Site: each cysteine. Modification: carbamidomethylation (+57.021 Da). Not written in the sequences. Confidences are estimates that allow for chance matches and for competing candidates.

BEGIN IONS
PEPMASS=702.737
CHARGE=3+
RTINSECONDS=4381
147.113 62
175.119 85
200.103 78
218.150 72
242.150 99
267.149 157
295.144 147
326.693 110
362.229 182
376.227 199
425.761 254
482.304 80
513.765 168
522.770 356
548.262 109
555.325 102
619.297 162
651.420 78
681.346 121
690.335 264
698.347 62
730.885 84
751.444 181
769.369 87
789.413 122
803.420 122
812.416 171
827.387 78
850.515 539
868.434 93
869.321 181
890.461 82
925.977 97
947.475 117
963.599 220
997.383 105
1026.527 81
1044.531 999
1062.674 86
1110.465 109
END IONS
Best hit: AQIKNPVVIVPGTGGSQIEAK
Estimated probability: 0.99
Other candidates: none
PTMs: none
Matched intensity: 62%
Protein's organism: Nematostella vectensis
Precursor neutral mass: 2105.189 Da
Cleavage: one end was not made by the enzyme
Stretches of unproven order: A1-Q2, I3-N5, G14-E19
Peak labels: y1 147.113 | b2 200.103 | y2 218.150 | internal-QI 242.150 | b6^2 326.693 | b7^2 376.227 | b8^2 425.761 | b9^2 482.304 | y11-18^2 513.765 | y11^2 522.770 | b5 555.325 | b7 751.444 | y8 789.413 | b8 850.515 | y9 890.461 | y10 947.475 | b9 963.599 | y11-18 1026.527 | y11 1044.531 | b10 1062.674

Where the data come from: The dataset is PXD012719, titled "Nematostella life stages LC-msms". Material from Nematostella vectensis was analysed. The digesting enzyme was trypsin. Recorded with HCD fragmentation (instrument: Q Exactive).